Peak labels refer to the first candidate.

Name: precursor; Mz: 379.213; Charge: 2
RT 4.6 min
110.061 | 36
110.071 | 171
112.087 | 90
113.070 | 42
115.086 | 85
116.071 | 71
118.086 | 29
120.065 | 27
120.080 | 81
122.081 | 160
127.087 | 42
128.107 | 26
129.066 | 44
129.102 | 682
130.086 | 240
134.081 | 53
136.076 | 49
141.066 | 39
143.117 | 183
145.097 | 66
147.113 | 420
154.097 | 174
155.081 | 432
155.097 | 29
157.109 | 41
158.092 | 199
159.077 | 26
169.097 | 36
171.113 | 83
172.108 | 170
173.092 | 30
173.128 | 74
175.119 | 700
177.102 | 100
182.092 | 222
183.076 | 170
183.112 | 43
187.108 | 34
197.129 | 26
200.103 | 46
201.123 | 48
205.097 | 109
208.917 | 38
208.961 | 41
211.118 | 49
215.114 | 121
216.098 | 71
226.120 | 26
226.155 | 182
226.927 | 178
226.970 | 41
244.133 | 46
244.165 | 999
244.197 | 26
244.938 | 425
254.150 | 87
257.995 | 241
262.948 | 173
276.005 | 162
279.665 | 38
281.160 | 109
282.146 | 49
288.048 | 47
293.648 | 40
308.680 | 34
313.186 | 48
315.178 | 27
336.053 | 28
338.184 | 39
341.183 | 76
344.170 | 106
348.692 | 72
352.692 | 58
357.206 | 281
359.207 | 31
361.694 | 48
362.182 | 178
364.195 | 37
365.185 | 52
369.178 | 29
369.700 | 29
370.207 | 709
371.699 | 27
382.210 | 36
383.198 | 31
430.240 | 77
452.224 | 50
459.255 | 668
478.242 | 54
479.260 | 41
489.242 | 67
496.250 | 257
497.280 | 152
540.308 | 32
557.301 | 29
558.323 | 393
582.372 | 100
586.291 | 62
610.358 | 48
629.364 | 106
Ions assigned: 129.102 [y1-H2O]; 130.086 [y1-NH3]; 147.113 [y1]; 172.108 [a2]; 182.092 [b2-H2O]; 183.076 [b2-NH3]; 200.103 [b2]; 226.155 [y2-H2O]; 244.165 [y2]; 279.665 [y5++]; 281.160 [b3-H2O]; 282.146 [b3-NH3]; 341.183 [y3-NH3]; 370.207 [prec-H2O++]; 382.210 [b4-H2O]; 459.255 [y4]; 496.250 [b5-H2O]; 540.308 [y5-H2O]; 558.323 [y5]; 629.364 [y6]
Match: QAVTNPK - 90%
Modifications: none
Molecular formula: C32H56N10O11
Calculated mass: 756.4130 Da
Intensity explained: 44%
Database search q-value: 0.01
Order not shown by the fragments: T4-N5

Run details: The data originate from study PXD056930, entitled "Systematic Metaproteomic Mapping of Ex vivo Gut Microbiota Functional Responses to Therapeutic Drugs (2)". Proteolysis: trypsin. Acquired on Orbitrap Exploris 480 with HCD.